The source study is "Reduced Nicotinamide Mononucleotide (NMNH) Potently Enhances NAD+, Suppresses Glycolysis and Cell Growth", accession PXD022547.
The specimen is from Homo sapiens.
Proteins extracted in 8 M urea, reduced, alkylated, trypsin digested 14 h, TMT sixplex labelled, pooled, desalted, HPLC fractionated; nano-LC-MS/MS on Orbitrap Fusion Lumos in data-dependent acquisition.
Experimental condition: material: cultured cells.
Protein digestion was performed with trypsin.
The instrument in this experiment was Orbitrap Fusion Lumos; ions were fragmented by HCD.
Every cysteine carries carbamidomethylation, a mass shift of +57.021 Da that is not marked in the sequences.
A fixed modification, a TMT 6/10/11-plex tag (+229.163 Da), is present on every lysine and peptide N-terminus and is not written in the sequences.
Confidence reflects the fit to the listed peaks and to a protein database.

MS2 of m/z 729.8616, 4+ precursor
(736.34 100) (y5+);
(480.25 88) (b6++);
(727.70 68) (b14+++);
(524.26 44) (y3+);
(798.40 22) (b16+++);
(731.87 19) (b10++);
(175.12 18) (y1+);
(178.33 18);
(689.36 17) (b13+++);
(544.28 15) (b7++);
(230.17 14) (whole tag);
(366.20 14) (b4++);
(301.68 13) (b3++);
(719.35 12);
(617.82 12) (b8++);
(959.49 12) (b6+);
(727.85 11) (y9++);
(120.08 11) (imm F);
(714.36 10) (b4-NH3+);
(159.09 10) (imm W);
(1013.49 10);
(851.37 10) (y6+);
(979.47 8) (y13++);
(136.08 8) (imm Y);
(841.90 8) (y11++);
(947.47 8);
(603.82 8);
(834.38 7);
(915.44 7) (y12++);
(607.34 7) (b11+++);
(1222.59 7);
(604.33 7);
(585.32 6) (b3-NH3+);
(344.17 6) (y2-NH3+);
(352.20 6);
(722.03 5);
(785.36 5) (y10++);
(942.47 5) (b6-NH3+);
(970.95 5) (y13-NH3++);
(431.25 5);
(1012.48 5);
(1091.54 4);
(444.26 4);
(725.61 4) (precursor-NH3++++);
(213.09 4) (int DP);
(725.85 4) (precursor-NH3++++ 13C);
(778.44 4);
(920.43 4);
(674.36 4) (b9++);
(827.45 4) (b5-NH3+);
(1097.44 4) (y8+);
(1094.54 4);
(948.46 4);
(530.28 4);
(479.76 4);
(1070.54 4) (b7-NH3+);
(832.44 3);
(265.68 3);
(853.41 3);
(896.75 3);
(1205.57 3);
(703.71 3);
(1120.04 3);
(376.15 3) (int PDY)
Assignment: TRDELDQFLDKMDDPDYWR, confident, 99%
Chemical formula: C123[13C]8H196N30[15N]2O41S
Precursor error: +0.3 ppm
Matched intensity: 80%
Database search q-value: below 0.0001
Source protein: Ribosome biogenesis protein BOP1 (BOP1, Q14137)
Protein's organism: Homo sapiens
Order not fixed by the main ion series: T1-D3, L5-D6, M12-D13, P15-D16, Y17-W18